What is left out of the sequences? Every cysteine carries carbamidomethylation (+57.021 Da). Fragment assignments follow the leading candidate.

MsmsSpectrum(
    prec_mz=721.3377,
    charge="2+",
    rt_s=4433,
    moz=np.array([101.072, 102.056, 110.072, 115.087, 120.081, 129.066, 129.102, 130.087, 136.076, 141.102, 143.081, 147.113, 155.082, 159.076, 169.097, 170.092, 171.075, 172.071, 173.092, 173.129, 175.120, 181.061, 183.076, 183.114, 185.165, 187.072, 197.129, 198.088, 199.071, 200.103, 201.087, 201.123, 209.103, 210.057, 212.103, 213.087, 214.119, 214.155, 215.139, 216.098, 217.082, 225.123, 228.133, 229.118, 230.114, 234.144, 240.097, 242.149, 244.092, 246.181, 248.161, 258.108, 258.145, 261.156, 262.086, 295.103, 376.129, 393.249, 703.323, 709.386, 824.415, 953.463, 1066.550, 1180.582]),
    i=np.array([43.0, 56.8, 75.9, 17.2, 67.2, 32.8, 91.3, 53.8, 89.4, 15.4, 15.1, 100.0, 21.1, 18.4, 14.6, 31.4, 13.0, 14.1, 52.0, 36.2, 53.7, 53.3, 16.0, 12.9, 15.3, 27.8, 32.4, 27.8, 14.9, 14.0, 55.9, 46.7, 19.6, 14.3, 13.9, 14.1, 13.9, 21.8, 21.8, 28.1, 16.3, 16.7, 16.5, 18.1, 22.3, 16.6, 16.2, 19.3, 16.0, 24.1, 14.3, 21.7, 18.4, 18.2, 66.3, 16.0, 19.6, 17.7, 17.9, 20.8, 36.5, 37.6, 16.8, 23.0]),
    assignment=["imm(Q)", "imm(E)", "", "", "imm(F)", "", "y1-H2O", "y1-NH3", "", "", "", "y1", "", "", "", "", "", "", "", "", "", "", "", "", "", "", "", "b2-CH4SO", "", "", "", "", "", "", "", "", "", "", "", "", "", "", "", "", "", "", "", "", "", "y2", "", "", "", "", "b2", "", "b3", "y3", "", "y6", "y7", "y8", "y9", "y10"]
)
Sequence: NM[Oxidation]NLEDSTQFVK (99%)
Formula: C60H96N16O23S; Intensity explained: 37%; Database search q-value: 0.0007; From protein: Calcium-transporting ATPase (sca-1, G5EEK8); Position in protein: 576-587; Protein's organism: Caenorhabditis elegans; Stretches of unproven order: N1-M2, S7-Q9

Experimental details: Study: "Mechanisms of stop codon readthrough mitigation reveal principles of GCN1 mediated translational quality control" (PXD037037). The study's record names Caenorhabditis elegans and Homo sapiens. Protease used: trypsin. Recorded with HCD fragmentation (instrument: Q Exactive HF).